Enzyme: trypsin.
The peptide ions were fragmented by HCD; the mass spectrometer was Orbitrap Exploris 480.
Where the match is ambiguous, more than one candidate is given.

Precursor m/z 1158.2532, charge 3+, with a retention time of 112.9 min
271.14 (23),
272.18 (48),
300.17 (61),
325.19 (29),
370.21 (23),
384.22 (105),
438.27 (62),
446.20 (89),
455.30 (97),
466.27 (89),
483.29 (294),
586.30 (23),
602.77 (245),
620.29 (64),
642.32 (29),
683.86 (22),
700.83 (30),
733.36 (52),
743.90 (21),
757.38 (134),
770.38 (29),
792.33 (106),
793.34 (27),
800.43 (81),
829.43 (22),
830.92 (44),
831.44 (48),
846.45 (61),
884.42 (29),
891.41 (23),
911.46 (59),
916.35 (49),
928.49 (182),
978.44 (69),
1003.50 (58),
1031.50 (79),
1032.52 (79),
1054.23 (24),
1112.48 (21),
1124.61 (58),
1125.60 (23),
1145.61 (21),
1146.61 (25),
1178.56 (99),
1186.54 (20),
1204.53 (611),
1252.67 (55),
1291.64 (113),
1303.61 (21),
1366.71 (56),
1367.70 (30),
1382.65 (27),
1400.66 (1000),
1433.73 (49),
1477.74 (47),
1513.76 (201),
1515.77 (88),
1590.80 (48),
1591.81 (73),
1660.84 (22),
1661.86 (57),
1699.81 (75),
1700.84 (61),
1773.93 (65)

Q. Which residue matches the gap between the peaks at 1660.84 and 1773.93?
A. The gap equals 113.09 and corresponds to leucine or isoleucine (L/I), which has a residue mass of 113.08.

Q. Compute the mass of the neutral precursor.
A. 3471.738 Da; that is (m/z − 1.00728) times 3.

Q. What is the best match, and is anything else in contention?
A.
- VLGNVPGYQPVQGGFFLWLPVPESVGDSEDAAK | 0.99

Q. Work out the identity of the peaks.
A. GNV internal at 271.14 | LW-28 internal at 272.18 | LW internal at 300.17 | QPV internal at 325.19 | b4 at 384.22 | y9(2+) at 446.20 | a5 at 455.30 | b5-17 at 466.27 | b5 at 483.29 | PVQGGF internal at 586.30 | y12(2+) at 602.77 | y6 at 620.29 | PGYQPV internal at 642.32 | y14(2+) at 700.83 | y15(2+) at 757.38 | b8 at 800.43 | y9 at 891.41 | b9-17 at 911.46 | b9 at 928.49 | y10 at 978.44 | b11 at 1124.61 | y12-18 at 1186.54 | y12 at 1204.53 | b12 at 1252.67 | y13 at 1303.61 | b14 at 1366.71 | y14-18 at 1382.65 | y14 at 1400.66 | b16 at 1660.84 | y16 at 1699.81 | b17 at 1773.93